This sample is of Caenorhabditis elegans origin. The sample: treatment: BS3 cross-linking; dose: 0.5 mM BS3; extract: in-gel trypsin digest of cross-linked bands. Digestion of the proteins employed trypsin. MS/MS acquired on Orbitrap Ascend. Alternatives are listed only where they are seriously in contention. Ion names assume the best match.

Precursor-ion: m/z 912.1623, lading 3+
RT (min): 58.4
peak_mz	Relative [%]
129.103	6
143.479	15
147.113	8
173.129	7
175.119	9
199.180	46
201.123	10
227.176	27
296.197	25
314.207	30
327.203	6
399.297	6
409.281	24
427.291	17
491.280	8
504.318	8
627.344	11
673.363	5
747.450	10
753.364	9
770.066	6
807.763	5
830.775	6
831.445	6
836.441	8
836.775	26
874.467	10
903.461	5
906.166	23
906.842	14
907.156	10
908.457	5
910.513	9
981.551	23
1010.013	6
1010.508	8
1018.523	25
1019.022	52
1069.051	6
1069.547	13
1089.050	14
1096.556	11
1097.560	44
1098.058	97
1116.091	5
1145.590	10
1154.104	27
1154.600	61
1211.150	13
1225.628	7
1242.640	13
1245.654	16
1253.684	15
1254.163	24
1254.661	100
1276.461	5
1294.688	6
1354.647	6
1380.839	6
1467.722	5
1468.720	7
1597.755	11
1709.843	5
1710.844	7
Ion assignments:
147.11  y1 +K
504.32  y4 +PLF
747.45  y6 +SR
910.51  y7 +Y
981.55  y8 +A
491.28  y8++
1225.63  y10 +Q[+0.9840]D
1354.65  y11 +E
1468.72  y12 +N
1597.76  y13 +E
1710.84  y14 +L
1019.02  y17++ +PTK
1069.55  y18++ +T
1098.06  y19++ +G
1154.60  y20++ +L
1211.15  y21++ +I
807.76  y21+++
1254.66  y22++ +S
836.78  y22+++
874.47  y23+++ +I
227.18  b2 +II
314.21  b3 +S
427.29  b4 +I
1116.09  b20++
1294.69  b23++ +PLF
129.10  y1-H2O
1010.01  y17-H2O++
1010.51  y17-NH3++
1089.05  y19-H2O++
1145.59  y20-H2O++
1245.65  y22-H2O++
296.20  b3-H2O
409.28  b4-H2O
199.18  a2
399.30  a4
906.17  parent-H2O+++
173.13  int(IS-CO)
201.12  int(IS)
327.20  int(PTK)
Top candidate: IISILGTPTKLENEQ[+0.9840]DAYSRPLFK [moderate]
Neutral mass: 2733.465 Da